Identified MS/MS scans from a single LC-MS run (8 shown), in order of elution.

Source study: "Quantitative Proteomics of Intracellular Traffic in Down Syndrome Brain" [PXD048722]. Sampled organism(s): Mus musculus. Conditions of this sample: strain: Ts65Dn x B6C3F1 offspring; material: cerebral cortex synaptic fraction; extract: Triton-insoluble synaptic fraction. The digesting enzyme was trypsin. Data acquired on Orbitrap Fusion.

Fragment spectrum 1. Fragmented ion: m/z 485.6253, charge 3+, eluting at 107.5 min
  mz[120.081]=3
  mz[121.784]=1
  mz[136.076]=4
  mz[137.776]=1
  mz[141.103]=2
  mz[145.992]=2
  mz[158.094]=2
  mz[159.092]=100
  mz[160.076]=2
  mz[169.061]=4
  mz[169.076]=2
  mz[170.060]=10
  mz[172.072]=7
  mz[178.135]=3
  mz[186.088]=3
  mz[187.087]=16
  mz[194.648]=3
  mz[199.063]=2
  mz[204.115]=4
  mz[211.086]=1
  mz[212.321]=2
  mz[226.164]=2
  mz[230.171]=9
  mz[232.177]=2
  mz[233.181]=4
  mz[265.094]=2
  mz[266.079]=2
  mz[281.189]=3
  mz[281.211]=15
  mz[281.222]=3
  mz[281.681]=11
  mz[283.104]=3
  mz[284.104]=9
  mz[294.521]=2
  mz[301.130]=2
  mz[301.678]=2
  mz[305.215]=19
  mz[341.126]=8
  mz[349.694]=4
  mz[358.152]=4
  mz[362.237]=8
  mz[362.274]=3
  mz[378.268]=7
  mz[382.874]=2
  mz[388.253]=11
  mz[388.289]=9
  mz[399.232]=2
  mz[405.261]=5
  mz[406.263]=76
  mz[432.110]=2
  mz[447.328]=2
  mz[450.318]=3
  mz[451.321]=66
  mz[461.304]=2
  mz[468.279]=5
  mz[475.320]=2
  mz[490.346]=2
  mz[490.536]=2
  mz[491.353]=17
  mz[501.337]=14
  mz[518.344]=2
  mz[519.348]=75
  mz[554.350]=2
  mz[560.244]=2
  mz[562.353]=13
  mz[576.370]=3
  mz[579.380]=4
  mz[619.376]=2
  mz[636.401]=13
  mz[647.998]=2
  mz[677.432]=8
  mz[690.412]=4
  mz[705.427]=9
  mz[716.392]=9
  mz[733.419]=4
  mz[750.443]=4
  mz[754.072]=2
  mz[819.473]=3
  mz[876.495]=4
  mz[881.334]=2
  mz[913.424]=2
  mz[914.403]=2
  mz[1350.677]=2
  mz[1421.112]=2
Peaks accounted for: 158.09 = int. GQ-CO | 159.09 = imm W | 172.07 = int. NG | 186.09 = int. GQ | 226.16 = y1++ | 281.68 = y2-NH3++ | 301.13 = int. WN | 305.22 = intact tag | 358.15 = int. WNG | 378.27 = a1 | 406.26 = b1 | 451.32 = y1 | 491.35 = a2 | 501.34 = b2-H2O | 519.35 = b2 | 562.35 = y2-NH3 | 579.38 = y2 | 619.38 = y3-NH3 | 636.40 = y3 | 677.43 = a3 | 705.43 = b3 | 733.42 = y4-NH3 | 750.44 = y4 | 819.47 = b4 | 876.50 = b5
Likeliest peptide: [+304.2071]-TLWNGQK[+304.2071] - 0.99

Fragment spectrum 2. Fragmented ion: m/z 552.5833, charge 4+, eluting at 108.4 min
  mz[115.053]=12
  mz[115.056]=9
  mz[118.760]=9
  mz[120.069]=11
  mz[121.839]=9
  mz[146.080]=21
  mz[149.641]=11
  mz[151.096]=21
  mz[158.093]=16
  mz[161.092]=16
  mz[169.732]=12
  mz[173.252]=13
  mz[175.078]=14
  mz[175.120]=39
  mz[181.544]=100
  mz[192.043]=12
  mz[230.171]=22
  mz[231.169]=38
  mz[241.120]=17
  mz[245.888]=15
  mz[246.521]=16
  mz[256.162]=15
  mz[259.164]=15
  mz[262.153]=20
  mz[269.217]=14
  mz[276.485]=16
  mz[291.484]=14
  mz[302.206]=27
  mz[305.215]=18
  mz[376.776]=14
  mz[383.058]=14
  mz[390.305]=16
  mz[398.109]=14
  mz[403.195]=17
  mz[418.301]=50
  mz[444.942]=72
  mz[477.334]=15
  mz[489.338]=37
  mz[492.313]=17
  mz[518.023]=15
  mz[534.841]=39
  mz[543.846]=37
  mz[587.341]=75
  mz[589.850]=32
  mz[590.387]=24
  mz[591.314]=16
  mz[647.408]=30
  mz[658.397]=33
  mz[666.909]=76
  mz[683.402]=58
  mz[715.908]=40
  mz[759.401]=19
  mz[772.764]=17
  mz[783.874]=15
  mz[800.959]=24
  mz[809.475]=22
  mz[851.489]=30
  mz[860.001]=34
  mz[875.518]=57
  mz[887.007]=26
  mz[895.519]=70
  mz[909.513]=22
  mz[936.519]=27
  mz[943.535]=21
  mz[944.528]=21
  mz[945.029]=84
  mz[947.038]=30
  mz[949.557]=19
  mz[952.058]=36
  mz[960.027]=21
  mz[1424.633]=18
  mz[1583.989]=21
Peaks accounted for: 158.09 = y1-NH3 | 175.12 = y1 | 305.22 = intact tag | 390.31 = a1 | 418.30 = b1 | 444.94 = y9+++ | 489.34 = b2 | 590.39 = b3 | 647.41 = b4 | 658.40 = y9-NH3++ | 666.91 = y9++ | 715.91 = y10-NH3++ | 800.96 = y12-NH3++ | 809.48 = y12++ | 851.49 = y13-NH3++ | 860.00 = y13++ | 875.52 = b6 | 887.01 = y14-NH3++ | 895.52 = y14++
Likeliest peptide: [+304.2071]-LATGLDGVRIENK[+304.2071]GR - 0.90

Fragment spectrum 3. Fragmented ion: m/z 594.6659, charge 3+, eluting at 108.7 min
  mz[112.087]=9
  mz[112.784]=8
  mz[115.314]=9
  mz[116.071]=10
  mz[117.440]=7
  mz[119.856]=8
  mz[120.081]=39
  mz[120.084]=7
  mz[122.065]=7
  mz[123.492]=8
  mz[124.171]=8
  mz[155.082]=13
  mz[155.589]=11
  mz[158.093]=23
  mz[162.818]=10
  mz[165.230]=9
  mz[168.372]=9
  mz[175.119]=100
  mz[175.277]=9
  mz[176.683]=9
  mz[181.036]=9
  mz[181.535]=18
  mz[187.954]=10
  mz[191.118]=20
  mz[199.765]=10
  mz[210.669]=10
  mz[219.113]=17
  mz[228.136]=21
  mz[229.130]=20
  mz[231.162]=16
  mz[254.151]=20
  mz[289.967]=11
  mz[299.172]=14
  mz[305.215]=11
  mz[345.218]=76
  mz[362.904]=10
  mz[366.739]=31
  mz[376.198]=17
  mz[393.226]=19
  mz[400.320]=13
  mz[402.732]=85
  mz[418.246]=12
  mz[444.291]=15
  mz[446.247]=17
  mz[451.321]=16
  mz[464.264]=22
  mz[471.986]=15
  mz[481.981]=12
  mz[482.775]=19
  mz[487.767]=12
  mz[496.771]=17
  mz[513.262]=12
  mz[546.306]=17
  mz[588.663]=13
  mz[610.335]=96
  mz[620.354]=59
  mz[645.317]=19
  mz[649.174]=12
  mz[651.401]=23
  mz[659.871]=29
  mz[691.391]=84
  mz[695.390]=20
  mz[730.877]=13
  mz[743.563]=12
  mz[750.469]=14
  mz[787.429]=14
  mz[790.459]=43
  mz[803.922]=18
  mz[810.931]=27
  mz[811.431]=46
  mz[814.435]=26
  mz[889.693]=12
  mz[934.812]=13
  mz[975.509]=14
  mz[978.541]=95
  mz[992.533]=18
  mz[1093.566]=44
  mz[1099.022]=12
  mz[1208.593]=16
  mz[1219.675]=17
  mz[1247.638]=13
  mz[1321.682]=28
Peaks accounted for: 112.09 = imm R-NH3 | 120.08 = imm F | 158.09 = y1-NH3 | 175.12 = y1 | 191.12 = int. AF-CO | 219.11 = int. AF | 228.14 = int. VAG | 229.13 = y2-NH3 | 231.16 = b1++ | 299.17 = int. AGVA | 305.22 = intact tag | 345.22 = b3++ | 376.20 = y3-NH3 | 393.23 = y3 | 402.73 = b4++ | 446.25 = b5++ | 464.26 = y4 | 487.77 = b6-H2O++ | 496.77 = b6++ | 546.31 = b7++ | 588.66 = precursor-H2O+++ | 610.34 = b9++ | 620.35 = y6 | 659.87 = b10++ | 691.39 = y7 | 695.39 = b11++ | 787.43 = b4-NH3 | 790.46 = y8 | 975.51 = b6-NH3 | 978.54 = y10 | 992.53 = b6 | 1093.57 = y11 | 1208.59 = y12 | 1219.68 = b9 | 1321.68 = y13
Likeliest peptide: [+304.2071]-RLDDSTVAGVAFAR - 0.99

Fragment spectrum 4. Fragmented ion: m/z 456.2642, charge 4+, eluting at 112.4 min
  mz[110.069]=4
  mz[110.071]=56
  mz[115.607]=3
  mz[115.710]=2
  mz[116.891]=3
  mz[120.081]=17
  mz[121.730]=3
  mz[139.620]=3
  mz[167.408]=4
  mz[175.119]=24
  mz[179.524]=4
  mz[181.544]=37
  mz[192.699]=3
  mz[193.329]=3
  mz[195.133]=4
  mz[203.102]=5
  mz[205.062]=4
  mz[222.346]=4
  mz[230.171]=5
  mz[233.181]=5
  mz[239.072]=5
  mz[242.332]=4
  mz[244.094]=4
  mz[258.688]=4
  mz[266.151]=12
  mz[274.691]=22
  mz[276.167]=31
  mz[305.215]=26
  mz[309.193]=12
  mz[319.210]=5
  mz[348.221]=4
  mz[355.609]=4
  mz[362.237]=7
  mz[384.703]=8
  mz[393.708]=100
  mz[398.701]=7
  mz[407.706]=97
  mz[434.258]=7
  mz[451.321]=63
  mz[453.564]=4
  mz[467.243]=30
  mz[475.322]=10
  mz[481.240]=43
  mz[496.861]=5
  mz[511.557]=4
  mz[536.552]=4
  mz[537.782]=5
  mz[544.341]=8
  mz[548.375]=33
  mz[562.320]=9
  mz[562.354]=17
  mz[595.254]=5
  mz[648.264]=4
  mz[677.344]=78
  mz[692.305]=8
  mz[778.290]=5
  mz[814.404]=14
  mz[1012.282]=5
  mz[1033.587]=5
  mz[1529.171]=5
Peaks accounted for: 110.07 = imm H | 120.08 = imm F | 244.09 = int. QD | 274.69 = y2++ | 305.22 = intact tag | 398.70 = b4-H2O++ | 407.71 = b4++ | 434.26 = b1 | 451.32 = y1 | 481.24 = b5++ | 537.78 = b6++ | 548.38 = y2 | 562.32 = b2 | 677.34 = b3 | 814.40 = b4
Likeliest peptide: [+304.2071]-EQDHFLISPK[+304.2071] - 0.99

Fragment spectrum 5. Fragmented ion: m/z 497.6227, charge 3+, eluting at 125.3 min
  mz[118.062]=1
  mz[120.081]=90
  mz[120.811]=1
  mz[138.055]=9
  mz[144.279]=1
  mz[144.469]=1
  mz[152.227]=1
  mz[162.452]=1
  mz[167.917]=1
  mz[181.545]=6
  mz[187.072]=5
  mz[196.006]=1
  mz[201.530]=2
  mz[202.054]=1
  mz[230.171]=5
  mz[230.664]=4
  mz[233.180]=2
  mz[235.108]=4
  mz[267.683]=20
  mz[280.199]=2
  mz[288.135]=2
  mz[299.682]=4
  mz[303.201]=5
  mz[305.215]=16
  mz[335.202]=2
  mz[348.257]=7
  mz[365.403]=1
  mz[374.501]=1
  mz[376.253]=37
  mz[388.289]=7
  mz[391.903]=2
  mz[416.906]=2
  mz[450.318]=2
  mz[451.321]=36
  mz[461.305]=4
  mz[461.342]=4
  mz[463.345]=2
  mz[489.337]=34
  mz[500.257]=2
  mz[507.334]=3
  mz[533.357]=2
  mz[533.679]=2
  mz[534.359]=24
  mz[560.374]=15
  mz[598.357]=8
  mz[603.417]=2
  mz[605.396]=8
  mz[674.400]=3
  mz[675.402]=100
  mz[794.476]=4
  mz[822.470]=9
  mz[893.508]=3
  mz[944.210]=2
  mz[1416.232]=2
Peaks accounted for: 120.08 = imm F | 187.07 = int. AD | 267.68 = y2-CH4SO++ | 299.68 = y2++ | 303.20 = y3-CH4SO++ | 305.22 = intact tag | 335.20 = y3++ | 348.26 = a1 | 376.25 = b1 | 451.32 = y1 | 461.34 = a2 | 489.34 = b2 | 534.36 = y2-CH4SO | 560.37 = b3 | 598.36 = y2 | 605.40 = y3-CH4SO | 675.40 = b4 | 794.48 = a5 | 822.47 = b5 | 893.51 = b6
Likeliest peptide: [+304.2071]-AIADFAM[+15.9949]K[+304.2071] - 0.99

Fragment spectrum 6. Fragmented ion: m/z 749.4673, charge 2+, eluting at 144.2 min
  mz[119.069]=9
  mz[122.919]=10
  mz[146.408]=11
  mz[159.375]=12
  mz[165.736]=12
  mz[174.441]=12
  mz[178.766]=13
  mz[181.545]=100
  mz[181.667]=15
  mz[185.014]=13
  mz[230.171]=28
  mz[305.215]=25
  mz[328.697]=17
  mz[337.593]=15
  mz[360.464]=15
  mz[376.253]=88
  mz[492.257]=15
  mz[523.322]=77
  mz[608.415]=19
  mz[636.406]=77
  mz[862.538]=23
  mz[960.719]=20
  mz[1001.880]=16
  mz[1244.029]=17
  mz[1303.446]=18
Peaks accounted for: 305.22 = intact tag | 376.25 = b1 | 523.32 = b2 | 608.42 = a3 | 636.41 = b3 | 862.54 = y6
Likeliest peptide: [+304.2071]-AFILPSGGK[+304.2071] - 0.90

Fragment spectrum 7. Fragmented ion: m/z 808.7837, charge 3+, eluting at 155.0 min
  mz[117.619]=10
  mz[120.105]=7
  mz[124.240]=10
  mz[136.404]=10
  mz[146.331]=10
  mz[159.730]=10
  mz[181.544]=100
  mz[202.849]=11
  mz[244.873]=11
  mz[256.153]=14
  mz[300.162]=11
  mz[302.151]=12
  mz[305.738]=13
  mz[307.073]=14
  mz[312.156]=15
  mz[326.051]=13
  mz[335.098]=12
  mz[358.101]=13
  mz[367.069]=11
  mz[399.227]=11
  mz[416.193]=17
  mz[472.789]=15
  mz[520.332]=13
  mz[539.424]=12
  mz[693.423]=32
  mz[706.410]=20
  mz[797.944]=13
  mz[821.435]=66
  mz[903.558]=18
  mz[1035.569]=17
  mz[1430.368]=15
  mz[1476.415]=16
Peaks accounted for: 302.15 = int. PGF | 416.19 = int. PGFN | 693.42 = y5 | 706.41 = b4 | 821.44 = b5 | 903.56 = y7 | 1035.57 = b7
Likeliest peptide: [+304.2071]-SQSVDITAPGFNPLGGAGK[+304.2071] - 0.90

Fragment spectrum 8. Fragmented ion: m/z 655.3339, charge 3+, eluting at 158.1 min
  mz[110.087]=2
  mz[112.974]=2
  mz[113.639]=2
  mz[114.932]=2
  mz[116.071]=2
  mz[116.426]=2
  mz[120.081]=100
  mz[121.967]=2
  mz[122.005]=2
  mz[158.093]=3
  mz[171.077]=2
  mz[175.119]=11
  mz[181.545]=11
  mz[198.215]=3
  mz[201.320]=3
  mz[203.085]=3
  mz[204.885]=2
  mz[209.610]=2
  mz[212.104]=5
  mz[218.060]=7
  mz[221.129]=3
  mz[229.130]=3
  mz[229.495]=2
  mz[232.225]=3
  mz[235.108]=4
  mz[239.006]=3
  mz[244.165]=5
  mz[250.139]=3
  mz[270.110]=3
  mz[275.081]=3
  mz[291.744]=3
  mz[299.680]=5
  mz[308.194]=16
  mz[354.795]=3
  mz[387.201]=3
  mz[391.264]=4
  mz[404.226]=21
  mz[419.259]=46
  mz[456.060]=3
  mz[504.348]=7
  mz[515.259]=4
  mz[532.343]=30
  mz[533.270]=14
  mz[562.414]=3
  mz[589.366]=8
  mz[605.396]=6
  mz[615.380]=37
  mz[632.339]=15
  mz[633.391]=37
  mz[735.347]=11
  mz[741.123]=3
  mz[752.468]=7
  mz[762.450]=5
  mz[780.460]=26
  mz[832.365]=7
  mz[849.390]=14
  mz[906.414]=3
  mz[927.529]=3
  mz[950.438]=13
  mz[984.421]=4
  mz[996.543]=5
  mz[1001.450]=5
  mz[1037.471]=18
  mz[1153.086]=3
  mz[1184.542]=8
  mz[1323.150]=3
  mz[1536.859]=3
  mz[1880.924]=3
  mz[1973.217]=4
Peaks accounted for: 120.08 = imm F | 158.09 = y1-NH3 | 175.12 = y1 | 203.09 = int. CV | 218.06 = int. NC | 229.13 = y2-NH3 | 235.11 = int. FS | 387.20 = y4-NH3 | 391.26 = a1 | 404.23 = y4 | 419.26 = b1 | 504.35 = a2 | 515.26 = y5-H2O | 532.34 = b2 | 533.27 = y5 | 605.40 = a3 | 615.38 = b3-H2O | 632.34 = y6 | 633.39 = b3 | 735.35 = y7 | 752.47 = a4 | 762.45 = b4-H2O | 780.46 = b4 | 832.37 = y8-NH3 | 849.39 = y8 | 927.53 = b5 | 950.44 = y9 | 996.54 = b6-H2O | 1037.47 = y10 | 1184.54 = y11
Likeliest peptide: [+304.2071]-NITFFSTNCVEGTAR - 0.99